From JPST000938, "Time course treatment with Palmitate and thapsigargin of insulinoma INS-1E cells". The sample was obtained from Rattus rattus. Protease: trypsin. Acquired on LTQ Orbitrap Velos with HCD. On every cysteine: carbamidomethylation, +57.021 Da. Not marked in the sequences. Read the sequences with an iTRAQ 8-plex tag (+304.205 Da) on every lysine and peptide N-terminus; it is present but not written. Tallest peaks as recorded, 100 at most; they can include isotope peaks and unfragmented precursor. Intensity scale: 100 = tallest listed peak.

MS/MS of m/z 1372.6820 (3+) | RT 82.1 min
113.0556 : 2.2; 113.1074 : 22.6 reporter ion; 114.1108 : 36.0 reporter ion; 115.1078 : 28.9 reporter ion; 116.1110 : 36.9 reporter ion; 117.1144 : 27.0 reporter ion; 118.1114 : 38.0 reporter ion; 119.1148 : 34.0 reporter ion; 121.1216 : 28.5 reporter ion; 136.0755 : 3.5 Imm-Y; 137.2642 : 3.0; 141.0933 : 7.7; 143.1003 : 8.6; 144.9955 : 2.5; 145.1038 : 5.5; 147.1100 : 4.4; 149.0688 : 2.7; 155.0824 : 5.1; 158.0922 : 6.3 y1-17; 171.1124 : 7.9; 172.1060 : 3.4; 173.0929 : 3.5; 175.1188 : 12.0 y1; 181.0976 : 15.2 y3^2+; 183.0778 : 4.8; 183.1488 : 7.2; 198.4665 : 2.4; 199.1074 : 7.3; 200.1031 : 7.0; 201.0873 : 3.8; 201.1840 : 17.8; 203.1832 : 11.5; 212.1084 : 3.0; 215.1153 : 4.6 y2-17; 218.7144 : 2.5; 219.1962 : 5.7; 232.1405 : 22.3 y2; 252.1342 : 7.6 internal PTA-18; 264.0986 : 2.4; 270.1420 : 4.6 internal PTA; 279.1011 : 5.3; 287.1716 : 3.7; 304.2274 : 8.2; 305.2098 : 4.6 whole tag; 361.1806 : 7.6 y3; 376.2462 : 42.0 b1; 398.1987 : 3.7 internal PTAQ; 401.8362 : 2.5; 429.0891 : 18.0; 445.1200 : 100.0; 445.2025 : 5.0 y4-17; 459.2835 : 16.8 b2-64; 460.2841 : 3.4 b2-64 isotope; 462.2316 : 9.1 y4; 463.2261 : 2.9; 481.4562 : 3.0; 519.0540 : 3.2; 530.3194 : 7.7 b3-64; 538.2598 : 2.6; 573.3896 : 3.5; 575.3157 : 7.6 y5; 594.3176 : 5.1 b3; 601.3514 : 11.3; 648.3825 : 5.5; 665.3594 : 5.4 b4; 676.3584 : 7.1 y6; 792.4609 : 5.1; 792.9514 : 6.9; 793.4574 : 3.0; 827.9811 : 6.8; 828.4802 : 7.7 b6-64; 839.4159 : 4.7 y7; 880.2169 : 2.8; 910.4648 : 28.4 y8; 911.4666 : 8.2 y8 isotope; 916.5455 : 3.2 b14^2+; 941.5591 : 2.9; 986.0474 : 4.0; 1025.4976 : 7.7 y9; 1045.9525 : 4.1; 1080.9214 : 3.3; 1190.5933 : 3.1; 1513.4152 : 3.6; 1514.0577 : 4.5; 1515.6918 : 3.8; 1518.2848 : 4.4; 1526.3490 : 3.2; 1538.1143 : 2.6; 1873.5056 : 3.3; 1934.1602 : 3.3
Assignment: AM[Oxidation]AAINERPIIFALSNPTAQAECTAEDAYTLTEGR, fairly high, 90%
PTMs: oxidation on M2 | Molecular formula: C169[13C]7H283N48[15N]O60S2 | Calculated mass: 4115.0246 Da | Mass error: -0.1 ppm | Share of listed intensity explained: 58% | Cleavages seen: 13 of 34 | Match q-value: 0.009 | Protein match: Malic enzyme (Me2, A0A0G2K502)